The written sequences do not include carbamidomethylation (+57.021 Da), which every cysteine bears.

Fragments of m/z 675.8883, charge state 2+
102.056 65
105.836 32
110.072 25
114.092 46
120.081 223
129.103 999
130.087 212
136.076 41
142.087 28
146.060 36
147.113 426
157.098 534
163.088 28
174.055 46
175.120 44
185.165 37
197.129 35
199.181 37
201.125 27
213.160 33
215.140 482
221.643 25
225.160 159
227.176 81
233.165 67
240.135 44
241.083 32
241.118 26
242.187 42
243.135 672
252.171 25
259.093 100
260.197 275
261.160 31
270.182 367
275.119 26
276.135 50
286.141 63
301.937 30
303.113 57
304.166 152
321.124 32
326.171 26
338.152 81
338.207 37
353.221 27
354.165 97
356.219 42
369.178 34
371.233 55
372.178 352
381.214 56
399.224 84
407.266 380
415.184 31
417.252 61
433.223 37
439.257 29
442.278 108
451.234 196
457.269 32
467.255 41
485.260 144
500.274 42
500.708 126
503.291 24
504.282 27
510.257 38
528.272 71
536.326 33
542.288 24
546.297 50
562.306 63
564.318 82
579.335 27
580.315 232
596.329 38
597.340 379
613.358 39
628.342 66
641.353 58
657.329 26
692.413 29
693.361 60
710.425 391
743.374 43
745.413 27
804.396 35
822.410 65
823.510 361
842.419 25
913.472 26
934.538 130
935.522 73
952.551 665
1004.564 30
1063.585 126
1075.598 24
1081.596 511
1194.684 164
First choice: GVLEELLW[Trp->Kynurenin]FIK
Confidence: very likely, 90%
Theoretical neutral mass: 1349.7595 Da | Intensity explained: 83% | Backbone bonds with an ion: 9 of 10 | Source protein: Thymidylate synthase (TYMS, P04818) | Position in protein: 83-93 | Taxon: Homo sapiens | Precursor neutral mass: 1349.762 Da | Order not fixed by the main ion series: G1-V2
Labelled peaks: 102.056 imm(E), 120.081 imm(F), 129.103 a2, 130.087 y1-NH3, 147.113 y1, 157.098 b2, 185.165 int VL-CO, 199.181 int LL-CO, 213.160 int VL, 215.140 int LE-CO, 227.176 int LL, 233.165 int FI-CO, 241.083 int EE-H2O, 242.187 a3, 243.135 int LE, 252.171 b3-H2O, 259.093 int EE, 260.197 y2, 261.160 int FI, 270.182 b3, 304.166 int LW[Trp->Kynurenin], 338.152 int W[Trp->Kynurenin]F, 338.207 int ELL-H2O, 354.165 int LEE-H2O, 356.219 int ELL, 371.233 a4, 372.178 int LEE, 381.214 b4-H2O, 399.224 b4, 407.266 y3, 417.252 int LLW[Trp->Kynurenin], 451.234 int LW[Trp->Kynurenin]F, 485.260 int LEEL, 500.274 a5, 510.257 b5-H2O, 528.272 b5, 546.297 int ELLW[Trp->Kynurenin], 564.318 int LLW[Trp->Kynurenin]F, 580.315 y4-NH3, 597.340 y4, 613.358 a6, 641.353 b6, 710.425 y5, 823.510 y6, 934.538 y7-H2O, 935.522 y7-NH3, 952.551 y7, 1063.585 y8-H2O, 1081.596 y8, 1194.684 y9

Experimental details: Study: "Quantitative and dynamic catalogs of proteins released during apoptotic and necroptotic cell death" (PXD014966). This one is from Homo sapiens. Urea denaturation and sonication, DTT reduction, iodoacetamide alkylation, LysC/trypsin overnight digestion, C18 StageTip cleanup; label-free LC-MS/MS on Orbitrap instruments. Sample conditions: time: 3 h; method: label-free. The protease used was trypsin. Fragmentation by HCD.